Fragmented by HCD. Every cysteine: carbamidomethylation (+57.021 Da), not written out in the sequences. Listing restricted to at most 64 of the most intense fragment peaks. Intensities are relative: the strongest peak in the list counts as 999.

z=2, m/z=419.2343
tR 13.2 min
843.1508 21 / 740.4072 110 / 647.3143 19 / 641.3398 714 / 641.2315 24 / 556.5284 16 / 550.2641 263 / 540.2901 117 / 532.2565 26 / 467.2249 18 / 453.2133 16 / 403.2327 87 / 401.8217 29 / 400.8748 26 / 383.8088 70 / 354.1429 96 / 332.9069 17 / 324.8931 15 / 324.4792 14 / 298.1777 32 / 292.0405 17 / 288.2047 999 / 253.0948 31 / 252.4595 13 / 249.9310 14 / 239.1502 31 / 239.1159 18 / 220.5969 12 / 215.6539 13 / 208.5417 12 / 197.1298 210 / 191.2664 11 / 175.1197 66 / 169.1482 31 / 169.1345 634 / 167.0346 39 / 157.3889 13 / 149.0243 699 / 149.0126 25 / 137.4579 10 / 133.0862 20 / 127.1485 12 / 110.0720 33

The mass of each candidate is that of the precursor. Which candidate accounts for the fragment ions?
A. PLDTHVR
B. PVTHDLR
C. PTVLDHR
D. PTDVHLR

Candidate B. b and y ion matches: 2 for A, 9 for B, 4 for C and 4 for D.

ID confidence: 0.99
What each peak is:
  288.2047 y2
  641.3398 y5
  169.1345 a2
  550.2641 b5
  197.1298 b2
  540.2901 y4
  740.4072 y6
  354.1429 THD internal
  403.2327 y3
  175.1197 y1
  110.0720 immonium H
  298.1777 b3
  253.0948 HD internal
  532.2565 b5-H2O
  239.1159 TH internal
  467.2249 THDL internal
  453.2133 VTHD internal